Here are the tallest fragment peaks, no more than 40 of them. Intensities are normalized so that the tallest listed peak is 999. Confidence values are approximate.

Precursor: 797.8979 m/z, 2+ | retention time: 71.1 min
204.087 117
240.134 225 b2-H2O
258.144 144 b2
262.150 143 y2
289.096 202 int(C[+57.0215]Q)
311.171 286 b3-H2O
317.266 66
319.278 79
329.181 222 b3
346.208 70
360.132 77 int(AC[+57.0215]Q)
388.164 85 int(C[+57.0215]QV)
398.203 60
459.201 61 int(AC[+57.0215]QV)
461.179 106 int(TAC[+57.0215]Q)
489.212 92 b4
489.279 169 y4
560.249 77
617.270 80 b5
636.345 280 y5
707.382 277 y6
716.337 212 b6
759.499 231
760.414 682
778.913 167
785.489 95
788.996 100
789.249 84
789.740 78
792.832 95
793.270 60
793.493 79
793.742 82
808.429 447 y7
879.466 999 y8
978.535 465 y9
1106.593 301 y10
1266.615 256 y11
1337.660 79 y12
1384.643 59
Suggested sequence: [+43.0058]-LTAC[+57.0215]QVATAFNLSR
Posterior probability: 0.90
Mods: carbamylation on the N-terminus and carbamidomethylation on C4
Formula: C67H111N21O22S
Theoretical neutral mass: 1593.7933 Da
Matched intensity: 70%
Backbone bonds with an ion: 10 of 13
Observed mass: 1593.781 Da

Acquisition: Organism(s): Homo sapiens. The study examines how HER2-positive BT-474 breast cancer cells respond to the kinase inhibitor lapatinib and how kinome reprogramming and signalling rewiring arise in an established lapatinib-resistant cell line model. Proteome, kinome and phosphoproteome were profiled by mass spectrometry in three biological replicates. Conditions of this sample: strain: BT-474; material: cultured breast cancer cells; extract: full proteome, hydrophilic strong anion exchange fractionation; fraction: 1. For digestion, trypsin was used. Fragmentation method: HCD.